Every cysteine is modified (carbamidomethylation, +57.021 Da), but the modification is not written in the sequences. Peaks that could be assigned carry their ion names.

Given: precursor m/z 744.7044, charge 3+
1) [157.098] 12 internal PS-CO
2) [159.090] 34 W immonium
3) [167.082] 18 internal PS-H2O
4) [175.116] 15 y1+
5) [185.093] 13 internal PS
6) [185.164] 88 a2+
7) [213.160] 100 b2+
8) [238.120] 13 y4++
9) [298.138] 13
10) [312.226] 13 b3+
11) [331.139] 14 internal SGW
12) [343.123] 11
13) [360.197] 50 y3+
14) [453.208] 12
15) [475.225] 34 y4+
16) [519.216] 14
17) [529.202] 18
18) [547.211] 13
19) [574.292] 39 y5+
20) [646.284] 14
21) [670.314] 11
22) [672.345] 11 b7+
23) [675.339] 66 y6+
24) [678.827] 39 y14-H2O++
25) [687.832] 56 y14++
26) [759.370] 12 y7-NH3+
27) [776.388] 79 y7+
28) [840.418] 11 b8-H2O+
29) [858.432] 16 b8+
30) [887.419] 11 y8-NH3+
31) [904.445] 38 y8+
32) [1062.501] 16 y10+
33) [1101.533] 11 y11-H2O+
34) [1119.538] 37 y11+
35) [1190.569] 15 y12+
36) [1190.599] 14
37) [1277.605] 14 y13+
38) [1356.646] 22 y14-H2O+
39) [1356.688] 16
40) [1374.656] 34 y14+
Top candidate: IVVSESGWPSAGGTQTTVDNAR (prob. 0.99)
Theoretical neutral mass: 2231.0818 Da | Matched intensity: 87% | Bond coverage: 15 of 21 | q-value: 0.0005 | Precursor neutral mass: 2231.091 Da | Order not fixed by the main ion series: I1-V2, S4-G7, G13-T14, N20-A21

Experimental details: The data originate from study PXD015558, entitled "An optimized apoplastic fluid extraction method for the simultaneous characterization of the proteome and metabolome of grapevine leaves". The sample derives from Vitis vinifera. Sample details: material: leaf apoplastic fluid; extract: apoplastic proteins, methanol/ammonium acetate precipitated, in-gel trypsin digest. Protein digestion was performed with trypsin. Measured on TripleTOF 6600.